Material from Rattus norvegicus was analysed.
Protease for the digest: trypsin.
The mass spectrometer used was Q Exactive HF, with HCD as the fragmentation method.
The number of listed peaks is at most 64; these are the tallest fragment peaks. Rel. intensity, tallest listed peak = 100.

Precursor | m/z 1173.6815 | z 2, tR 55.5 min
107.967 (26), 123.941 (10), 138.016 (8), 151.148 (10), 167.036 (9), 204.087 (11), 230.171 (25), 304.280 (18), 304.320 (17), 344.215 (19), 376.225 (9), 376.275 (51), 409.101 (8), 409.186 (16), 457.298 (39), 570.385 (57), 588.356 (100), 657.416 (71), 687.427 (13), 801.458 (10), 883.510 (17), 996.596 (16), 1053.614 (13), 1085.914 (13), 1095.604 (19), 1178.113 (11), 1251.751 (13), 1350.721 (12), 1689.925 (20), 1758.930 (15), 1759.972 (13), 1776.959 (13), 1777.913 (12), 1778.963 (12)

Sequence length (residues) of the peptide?
The peptide has 17 residues.

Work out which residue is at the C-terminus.
That is lysine (K).

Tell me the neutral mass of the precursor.
By the relation M = (m/z − 1.00728) × 2, M is 2345.348 Da.

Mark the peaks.
588.356: y3, 657.416: b4, 570.385: b3, 376.275: y1, 457.298: b2, 230.171: whole tag, 1689.925: y13, 344.215: b1, 1095.604: y7, 883.510: b6, 996.596: b7, 409.186: internal FFN, 1758.930: y14-H2O, 687.427: y4, 1759.972: y14-NH3, 1251.751: b10, 1776.959: y14, 1053.614: b8, 801.458: y5

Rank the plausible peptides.
[TMT6plex]-NLISPELGVVFFNVPDK[TMT6plex]
Confidence: 0.99